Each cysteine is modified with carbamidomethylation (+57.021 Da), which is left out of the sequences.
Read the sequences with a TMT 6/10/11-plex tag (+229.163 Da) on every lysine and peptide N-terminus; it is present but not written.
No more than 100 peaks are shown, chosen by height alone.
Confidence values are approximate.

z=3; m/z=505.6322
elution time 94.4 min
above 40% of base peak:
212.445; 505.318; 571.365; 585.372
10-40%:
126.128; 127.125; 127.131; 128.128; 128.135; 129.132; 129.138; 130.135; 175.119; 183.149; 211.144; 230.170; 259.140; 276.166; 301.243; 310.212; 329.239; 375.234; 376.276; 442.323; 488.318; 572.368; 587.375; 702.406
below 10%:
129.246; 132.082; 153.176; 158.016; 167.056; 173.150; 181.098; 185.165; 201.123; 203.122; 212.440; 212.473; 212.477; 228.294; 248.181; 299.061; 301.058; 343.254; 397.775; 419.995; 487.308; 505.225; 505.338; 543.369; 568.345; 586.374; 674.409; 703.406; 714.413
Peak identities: 126.128 reporter | 127.125 reporter | 127.131 reporter | 128.128 reporter | 128.135 reporter | 129.132 reporter | 129.138 reporter | 130.135 reporter | 175.119 y1 | 183.149 internal-PL-CO | 201.123 internal-VT | 211.144 internal-PL | 230.170 cleaved tag | 259.140 y2-NH3 | 276.166 y2 | 301.243 a1 | 310.212 internal-PLV | 329.239 b1 | 375.234 y3 | 442.323 b2 | 488.318 y4 | 543.369 a3 | 568.345 y5-NH3 | 571.365 b3 | 572.368 b3 iso1 | 585.372 y5 | 586.374 y5 iso1 | 674.409 a4 | 702.406 b4 | 703.406 b4 iso1 | 714.413 y6
Peptide call: VLEMVEPLVTR
Posterior probability: 99%
Next best: nothing close
Mods: only the fixed ones
Molecular formula: C65[13C]4H120N15[15N]O19S
Calculated mass: 1513.8741 Da
Matched intensity: 72%
Bonds covered: 10 of 10
Protein match: Apolipoprotein C-IV (Apoc4, Q61268)
Position in protein: 51-61
Protein's organism: Mus musculus
Observed mass: 1513.875 Da
Order not shown by the fragments: none

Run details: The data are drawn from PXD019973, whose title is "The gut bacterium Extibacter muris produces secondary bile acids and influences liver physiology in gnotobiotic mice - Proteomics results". Sample origin: Mus musculus. Sample conditions: material: liver. Proteins were proteolysed with trypsin. For these measurements the instrument was Q Exactive HF.